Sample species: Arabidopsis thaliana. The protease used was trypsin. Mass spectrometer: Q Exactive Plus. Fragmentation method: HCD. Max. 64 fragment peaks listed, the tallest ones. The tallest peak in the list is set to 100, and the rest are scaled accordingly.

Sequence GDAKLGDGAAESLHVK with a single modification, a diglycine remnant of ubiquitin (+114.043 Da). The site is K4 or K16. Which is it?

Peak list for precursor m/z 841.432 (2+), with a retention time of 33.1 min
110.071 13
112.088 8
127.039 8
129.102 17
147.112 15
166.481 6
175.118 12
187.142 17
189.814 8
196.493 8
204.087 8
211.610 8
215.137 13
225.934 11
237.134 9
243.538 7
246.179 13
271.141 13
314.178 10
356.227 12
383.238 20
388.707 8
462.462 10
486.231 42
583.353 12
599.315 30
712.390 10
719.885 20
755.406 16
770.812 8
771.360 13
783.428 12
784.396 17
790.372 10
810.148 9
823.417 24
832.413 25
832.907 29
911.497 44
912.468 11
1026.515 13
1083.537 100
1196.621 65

What is seen for y9+ at 911.497, y11+ at 1083.537 and y12+ at 1196.621 fits K4 and does not fit K16. The modification is assigned to K4: GDAK[+114.0429]LGDGAAESLHVK.

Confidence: firm
Matched peaks: 110.071 = Imm-H, 129.102 = y1-H2O+, 147.112 = y1+, 237.134 = internal HV, 246.179 = y2+, 314.178 = internal AK[+114.0429], 356.227 = internal K[+114.0429]L, 383.238 = y3+, 486.231 = b4+, 583.353 = y5+, 599.315 = b5+, 712.390 = y6+, 719.885 = y13++, 755.406 = y14++, 771.360 = b7+, 783.428 = y7+, 832.413 = prec-H2O++, 832.907 = prec-NH3++, 911.497 = y9+, 1026.515 = y10+, 1083.537 = y11+, 1196.621 = y12+